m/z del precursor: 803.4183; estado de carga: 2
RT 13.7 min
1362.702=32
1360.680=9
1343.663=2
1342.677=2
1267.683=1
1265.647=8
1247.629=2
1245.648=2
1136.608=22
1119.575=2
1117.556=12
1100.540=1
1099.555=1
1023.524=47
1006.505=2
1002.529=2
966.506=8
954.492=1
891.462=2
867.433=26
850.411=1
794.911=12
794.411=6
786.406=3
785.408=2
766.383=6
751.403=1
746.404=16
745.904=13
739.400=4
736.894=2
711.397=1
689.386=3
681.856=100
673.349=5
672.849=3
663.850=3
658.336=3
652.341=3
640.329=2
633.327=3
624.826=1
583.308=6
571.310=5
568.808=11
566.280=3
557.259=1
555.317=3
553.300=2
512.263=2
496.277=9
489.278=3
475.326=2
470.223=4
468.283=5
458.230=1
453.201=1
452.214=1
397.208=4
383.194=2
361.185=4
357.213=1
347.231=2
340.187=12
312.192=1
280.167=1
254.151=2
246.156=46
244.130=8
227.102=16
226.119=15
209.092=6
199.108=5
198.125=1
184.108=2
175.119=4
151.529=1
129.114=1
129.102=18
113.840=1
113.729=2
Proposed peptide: DKPELGVTNYKDAR
Estimated probability: 0.99
Also possible: none
PTMs: none; Elemental formula: C69H112N20O24; Calculated monoisotopic mass: 1604.8158 Da; Precursor mass error: +3.9 ppm; Bonds covered: 13 of 13; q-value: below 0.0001; From protein: CBS domain-containing protein (MMP1359, Q6LXJ1); Protein positions: 307-320; Taxon: Methanococcus maripaludis; Precursor neutral mass: 1604.822 Da; Stretches of unproven order: none
What each peak is: 129.114 -> imm. R, 175.119 -> y1, 226.119 -> b2-H2O, 227.102 -> b2-NH3, 244.130 -> b2, 246.156 -> y2, 340.187 -> int(PEL), 361.185 -> y3, 397.208 -> int(PELG), 452.214 -> b4-H2O, 453.201 -> b4-NH3, 468.283 -> int(KPEL), 470.223 -> b4, 489.278 -> y4, 496.277 -> int(PELGV), 512.263 -> y9++, 555.317 -> a5, 566.280 -> b5-NH3, 568.808 -> y10++, 583.308 -> b5, 633.327 -> y11++, 640.329 -> b6, 652.341 -> y5, 672.849 -> y12-H2O++, 681.856 -> y12++, 736.894 -> y13-H2O++, 739.400 -> b7, 745.904 -> y13++, 746.404 -> y13++ isotope, 766.383 -> y6, 794.411 -> parent-H2O++, 794.911 -> parent-NH3++, 850.411 -> y7-NH3, 867.433 -> y7, 954.492 -> b9, 966.506 -> y8, 1006.505 -> y9-NH3, 1023.524 -> y9, 1117.556 -> b10, 1119.575 -> y10-NH3, 1136.608 -> y10, 1245.648 -> b11, 1247.629 -> y11-H2O, 1265.647 -> y11, 1342.677 -> b12-H2O, 1360.680 -> b12, 1362.702 -> y12

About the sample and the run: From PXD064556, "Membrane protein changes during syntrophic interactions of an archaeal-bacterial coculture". Species in the dataset: Nitratidesulfovibrio vulgaris str. Hildenborough and Methanococcus maripaludis S2. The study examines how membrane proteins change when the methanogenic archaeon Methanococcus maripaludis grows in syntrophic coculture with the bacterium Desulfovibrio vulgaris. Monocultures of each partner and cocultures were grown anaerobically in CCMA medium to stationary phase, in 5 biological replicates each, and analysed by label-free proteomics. Enzyme used for proteolysis: trypsin. Note that the data were acquired on Orbitrap Exploris 480 with HCD fragmentation.